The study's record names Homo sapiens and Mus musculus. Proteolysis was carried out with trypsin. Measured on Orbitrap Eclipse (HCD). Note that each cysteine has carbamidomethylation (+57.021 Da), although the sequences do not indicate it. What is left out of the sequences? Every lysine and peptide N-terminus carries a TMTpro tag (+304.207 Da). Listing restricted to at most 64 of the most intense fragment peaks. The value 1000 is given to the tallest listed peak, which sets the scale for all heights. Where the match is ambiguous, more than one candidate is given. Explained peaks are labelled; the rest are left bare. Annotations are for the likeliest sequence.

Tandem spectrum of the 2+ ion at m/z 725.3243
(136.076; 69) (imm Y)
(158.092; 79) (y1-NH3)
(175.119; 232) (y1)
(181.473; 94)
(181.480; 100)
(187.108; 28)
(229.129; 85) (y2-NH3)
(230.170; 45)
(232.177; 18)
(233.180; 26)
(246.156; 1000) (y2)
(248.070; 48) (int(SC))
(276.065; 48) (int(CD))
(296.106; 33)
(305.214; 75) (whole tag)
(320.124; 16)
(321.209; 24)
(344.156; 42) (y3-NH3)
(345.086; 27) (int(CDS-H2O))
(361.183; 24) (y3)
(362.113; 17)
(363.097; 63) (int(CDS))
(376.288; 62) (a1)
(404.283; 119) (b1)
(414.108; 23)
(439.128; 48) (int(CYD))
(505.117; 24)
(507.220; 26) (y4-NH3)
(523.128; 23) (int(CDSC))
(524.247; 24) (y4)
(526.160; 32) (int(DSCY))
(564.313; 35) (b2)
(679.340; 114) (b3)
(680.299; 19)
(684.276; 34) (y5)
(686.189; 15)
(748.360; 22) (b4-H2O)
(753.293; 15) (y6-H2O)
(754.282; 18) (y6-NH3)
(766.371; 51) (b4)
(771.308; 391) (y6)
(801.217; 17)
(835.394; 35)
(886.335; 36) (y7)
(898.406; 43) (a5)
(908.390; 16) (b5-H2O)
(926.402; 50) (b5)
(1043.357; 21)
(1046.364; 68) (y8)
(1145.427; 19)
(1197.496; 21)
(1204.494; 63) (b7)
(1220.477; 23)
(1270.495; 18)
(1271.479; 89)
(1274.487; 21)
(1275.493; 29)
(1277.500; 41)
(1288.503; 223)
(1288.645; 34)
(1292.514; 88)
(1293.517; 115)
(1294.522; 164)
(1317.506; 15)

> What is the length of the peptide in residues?
Residues: 9.

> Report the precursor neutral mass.
The neutral mass is 1448.634 Da, from (m/z − 1.00728) × 2.

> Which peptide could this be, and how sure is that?
VCDSCYDAR (99%)